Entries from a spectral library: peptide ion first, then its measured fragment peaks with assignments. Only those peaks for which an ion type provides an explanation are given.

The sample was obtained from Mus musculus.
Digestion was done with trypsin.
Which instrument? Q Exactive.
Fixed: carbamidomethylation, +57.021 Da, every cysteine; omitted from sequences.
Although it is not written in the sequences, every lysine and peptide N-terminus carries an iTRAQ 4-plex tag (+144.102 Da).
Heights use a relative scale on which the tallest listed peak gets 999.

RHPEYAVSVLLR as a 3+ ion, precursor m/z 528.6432
110.071 (53) "Imm-H"
136.076 (270) "Imm-Y"
145.108 (55) "intact tag"
158.092 (64) "y(1)-NH3"
159.113 (82) "VS-CO internal"
175.119 (361) "y(1)"
187.108 (83) "VS internal"
227.103 (141) "PE internal"
235.107 (42) "YA internal"
268.165 (106) "b(3)++"
271.176 (105) "y(2)-NH3"
288.203 (86) "y(2)"
300.191 (129) "SVL internal"
301.211 (146) "b(1)"
324.173 (74) "b(4)-NH3++"
332.686 (883) "b(4)++"
384.259 (93) "y(3)-NH3"
390.166 (72) "PEY internal"
401.287 (248) "y(3)"
405.704 (70) "b(5)-NH3++"
410.275 (60) "a(2)"
414.217 (622) "b(5)++"
421.243 (80) "b(2)-NH3"
438.270 (206) "b(2)"
449.736 (577) "b(6)++"
461.203 (59) "PEYA internal"
499.271 (92) "b(7)++"
500.356 (201) "y(4)"
533.781 (204) "b(8)-H2O++"
542.787 (96) "b(8)++"
587.387 (999) "y(5)"
664.365 (220) "b(4)"
686.456 (499) "y(6)"
757.493 (330) "y(7)"
799.436 (53) "a(5)"
827.428 (146) "b(5)"
870.470 (130) "a(6)"
898.464 (202) "b(6)"
920.557 (342) "y(8)"
1049.602 (82) "y(9)"
1066.552 (75) "b(8)-H2O"
1146.650 (59) "y(10)"
Estimated confidence: high